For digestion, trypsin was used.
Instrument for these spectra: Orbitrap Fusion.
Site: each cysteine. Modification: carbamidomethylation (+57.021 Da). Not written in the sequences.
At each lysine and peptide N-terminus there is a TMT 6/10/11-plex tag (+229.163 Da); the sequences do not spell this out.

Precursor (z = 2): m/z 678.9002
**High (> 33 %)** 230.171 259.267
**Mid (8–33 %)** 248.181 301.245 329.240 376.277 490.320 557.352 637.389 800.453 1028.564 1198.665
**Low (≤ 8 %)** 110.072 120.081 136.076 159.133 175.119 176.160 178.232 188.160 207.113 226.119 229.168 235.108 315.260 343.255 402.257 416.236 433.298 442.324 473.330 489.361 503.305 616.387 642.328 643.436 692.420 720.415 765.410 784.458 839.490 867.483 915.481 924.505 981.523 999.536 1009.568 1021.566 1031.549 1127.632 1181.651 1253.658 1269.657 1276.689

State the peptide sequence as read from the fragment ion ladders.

From precursor m/z 678.9002 and charge 2+, the neutral mass comes to 1355.786 Da.

The y series is read from the C-terminus and starts from water plus a proton (19.018):
y1 376.277: +357.259 = K(+229.16)
y2 433.298: +57.021 = G
y3 490.320: +57.022 = G
y4 637.389: +147.069 = F
y5 800.453: +163.064 = Y
y6 915.481: +115.028 = D
y7 1028.564: +113.083 = L/I
Gap between the last y ion and the whole peptide (MH+): 328.23 = V with the terminal +229.16

Reading the b ions from the N-terminus, with a proton (1.007) as the start:
b1 329.240: +328.233 = V with the terminal +229.16
b2 442.324: +113.084 = L/I
b3 557.352: +115.028 = D
b4 720.415: +163.063 = Y
b5 867.483: +147.068 = F
b6 924.505: +57.022 = G
b7 981.523: +57.018 = G
Last b ion to whole peptide (MH+, less water): 357.26 = K(+229.16)

Answer: the peptide is VLDYFGGK, with calculated mass 1355.785 Da. The ladders do not distinguish L from I.

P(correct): 0.99
Peaks accounted for:
120.081,Imm-F
136.076,Imm-Y
230.171,tag ion
301.245,a(1)
329.240,b(1)
376.277,y(1)
433.298,y(2)
442.324,b(2)
490.320,y(3)
557.352,b(3)
637.389,y(4)
692.420,a(4)
720.415,b(4)
800.453,y(5)
839.490,a(5)
867.483,b(5)
915.481,y(6)
924.505,b(6)
981.523,b(7)
1028.564,y(7)